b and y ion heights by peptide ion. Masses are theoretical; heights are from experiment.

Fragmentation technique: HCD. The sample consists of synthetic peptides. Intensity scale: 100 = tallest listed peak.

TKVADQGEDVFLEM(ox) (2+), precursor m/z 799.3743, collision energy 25
  166.053 ... 100 <y1>
  230.150 ... 11 <b2>
  295.096 ... 86 <y2>
  329.218 ... 5 <b3>
  400.255 ... 8 <b4>
  408.180 ... 56 <y3>
  472.720 ... 2 <b9++>
  515.282 ... 11 <b5>
  522.254 ... 6 <b10++>
  555.248 ... 38 <y4>
  595.788 ... 13 <b11++>
  643.341 ... 12 <b6>
  652.330 ... 10 <b12++>
  654.317 ... 4 <y5>
  700.362 ... 2 <b7>
  716.851 ... 11 <b13++>
  769.344 ... 3 <y6>
  829.405 ... 10 <b8>
  944.432 ... 15 <b9>
  955.408 ... 4 <y8>
  1043.500 ... 55 <b10>
  1083.466 ... 3 <y9>
  1190.569 ... 63 <b11>
  1198.493 ... 2 <y10>
  1269.530 ... 1 <y11>
  1303.653 ... 63 <b12>
  1368.599 ... 2 <y12>
  1432.695 ... 33 <b13>

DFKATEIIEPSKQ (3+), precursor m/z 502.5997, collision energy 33
  147.076 ... 23 <y1>
  230.132 ... 23 <y4++>
  263.103 ... 2 <b2>
  275.171 ... 25 <y2>
  282.145 ... 1 <b5++>
  346.666 ... 2 <b6++>
  351.195 ... 1 <y6++>
  362.203 ... 16 <y3>
  391.198 ... 4 <b3>
  403.208 ... 1 <b7++>
  459.256 ... 100 <y4>
  462.235 ... 7 <b4>
  563.282 ... 5 <b5>
  588.299 ... 18 <y5>
  622.348 ... 1 <y11++>
  692.325 ... 31 <b6>
  701.383 ... 9 <y6>
  805.409 ... 31 <b7>
  814.467 ... 1 <y7>
  918.493 ... 4 <b8>
  1047.536 ... 1 <b9>

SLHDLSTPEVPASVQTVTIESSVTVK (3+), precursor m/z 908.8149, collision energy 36
  147.113 ... 34 <y1>
  201.123 ... 12 <b2>
  338.182 ... 35 <b3>
  347.229 ... 33 <y3>
  453.209 ... 76 <b4>
  566.293 ... 100 <b5>
  620.361 ... 34 <y6>
  653.325 ... 33 <b6>
  749.404 ... 44 <y7>
  754.373 ... 61 <b7>
  862.488 ... 28 <y8>
  963.536 ... 69 <y9>
  980.468 ... 54 <b9>
  1079.537 ... 81 <b10>
  1163.652 ... 31 <y11>

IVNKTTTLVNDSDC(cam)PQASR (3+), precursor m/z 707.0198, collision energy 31
  175.119 ... 9 <y1>
  213.160 ... 21 <b2>
  262.151 ... 20 <y2>
  279.653 ... 16 <y5++>
  327.203 ... 9 <b3>
  333.188 ... 19 <y3>
  359.669 ... 8 <y6++>
  436.266 ... 4 <b8++>
  455.298 ... 3 <b4>
  461.247 ... 4 <y4>
  556.345 ... 3 <b5>
  558.299 ... 100 <y5>
  575.233 ... 3 <y10++>
  718.330 ... 49 <y6>
  758.441 ... 28 <b7>
  833.357 ... 35 <y7>
  871.525 ... 42 <b8>
  920.389 ... 50 <y8>
  953.950 ... 4 <y17++>
  970.593 ... 12 <b9>
  1035.416 ... 35 <y9>
  1149.459 ... 48 <y10>
  1248.527 ... 5 <y11>

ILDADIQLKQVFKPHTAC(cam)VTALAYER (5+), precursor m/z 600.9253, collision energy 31
  175.119 ... 15 <y1>
  227.175 ... 33 <b2>
  234.116 ... 2 <y3++>
  269.635 ... 4 <y4++>
  304.162 ... 10 <y2>
  326.177 ... 9 <y5++>
  342.202 ... 9 <b3>
  361.695 ... 1 <y6++>
  412.219 ... 1 <y7++>
  413.239 ... 2 <b4>
  467.225 ... 54 <y3>
  528.266 ... 4 <b5>
  538.262 ... 100 <y4>
  569.827 ... 2 <b10++>
  640.363 ... 1 <b17+++>
  641.350 ... 3 <b6>
  651.346 ... 46 <y5>
  693.707 ... 8 <b18+++>
  722.383 ... 38 <y6>
  726.729 ... 2 <b19+++>
  744.867 ... 1 <y13++>
  760.412 ... 2 <b20+++>
  769.409 ... 2 <b7>
  784.091 ... 1 <b21+++>
  823.431 ... 13 <y7>
  863.460 ... 1 <y22+++>
  873.999 ... 1 <b15++>
  887.139 ... 1 <y23+++>
  922.499 ... 2 <y8>
  925.481 ... 3 <y24+++>
  931.983 ... 1 <y16++>
  960.041 ... 1 <b17++>
  1040.056 ... 2 <b18++>
  1082.530 ... 1 <y9>
  1175.633 ... 2 <b21++>

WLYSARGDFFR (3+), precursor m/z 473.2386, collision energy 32
  175.119 ... 56 <y1>
  322.187 ... 4 <y2>
  469.256 ... 18 <y3>
  478.241 ... 30 <y8++>
  550.266 ... 12 <b4>
  559.773 ... 97 <y9++>
  616.315 ... 100 <y10++>
  641.304 ... 9 <y5>

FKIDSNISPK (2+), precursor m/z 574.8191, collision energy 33
  147.113 ... 6 <y1>
  244.166 ... 41 <y2>
  276.171 ... 45 <b2>
  296.160 ... 1 <b5++>
  331.198 ... 27 <y3>
  389.255 ... 16 <b3>
  409.724 ... 1 <b7++>
  437.237 ... 1 <y8++>
  444.282 ... 2 <y4>
  453.240 ... 1 <b8++>
  501.285 ... 40 <y9++>
  504.282 ... 4 <b4>
  558.325 ... 3 <y5>
  591.314 ... 1 <b5>
  645.357 ... 18 <y6>
  705.357 ... 2 <b6>
  760.384 ... 43 <y7>
  818.441 ... 2 <b7>
  873.468 ... 100 <y8>
  905.473 ... 5 <b8>
  1001.563 ... 3 <y9>

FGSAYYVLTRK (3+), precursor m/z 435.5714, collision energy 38
  147.113 ... 15 <y1>
  205.097 ... 18 <b2>
  259.176 ... 3 <y4++>
  292.129 ... 12 <b3>
  303.214 ... 7 <y2>
  308.711 ... 3 <y5++>
  363.166 ... 7 <b4>
  404.262 ... 39 <y3>
  471.774 ... 4 <y7++>
  507.293 ... 2 <y8++>
  517.346 ... 100 <y4>
  526.230 ... 5 <b5>
  616.414 ... 85 <y5>
  779.477 ... 62 <y6>
  942.541 ... 21 <y7>
  1013.578 ... 5 <y8>

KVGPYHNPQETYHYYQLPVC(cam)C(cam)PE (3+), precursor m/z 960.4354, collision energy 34
  148.060 ... 6 <y1>
  245.113 ... 100 <y2>
  405.144 ... 17 <y3>
  565.174 ... 3 <y4>
  626.309 ... 2 <b11++>
  682.367 ... 5 <b6>
  707.841 ... 2 <b12++>
  761.296 ... 7 <y6>
  776.371 ... 16 <b13++>
  796.410 ... 11 <b7>
  857.902 ... 16 <b14++>
  939.434 ... 16 <b15++>
  1003.463 ... 25 <b16++>
  1060.005 ... 16 <b17++>
  1108.532 ... 3 <b18++>
  1150.564 ... 2 <b10>
  1158.066 ... 3 <b19++>

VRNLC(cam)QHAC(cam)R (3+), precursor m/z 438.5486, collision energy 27
  175.119 ... 10 <y1>
  272.126 ... 50 <y4++>
  335.150 ... 14 <y2>
  406.187 ... 100 <y3>
  416.171 ... 12 <y6++>
  454.730 ... 44 <b7++>
  483.304 ... 31 <b4>
  529.735 ... 18 <y8++>
  543.246 ... 68 <y4>
  643.334 ... 15 <b5>
  671.304 ... 14 <y5>
  771.393 ... 40 <b6>

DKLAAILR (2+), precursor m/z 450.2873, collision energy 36
  175.119 ... 23 <y1>
  244.129 ... 17 <b2>
  272.184 ... 1 <y5++>
  288.203 ... 6 <y2>
  357.213 ... 12 <b3>
  392.774 ... 3 <y7++>
  401.287 ... 6 <y3>
  428.250 ... 2 <b4>
  472.324 ... 27 <y4>
  499.287 ... 1 <b5>
  543.361 ... 100 <y5>
  612.372 ... 1 <b6>
  656.445 ... 93 <y6>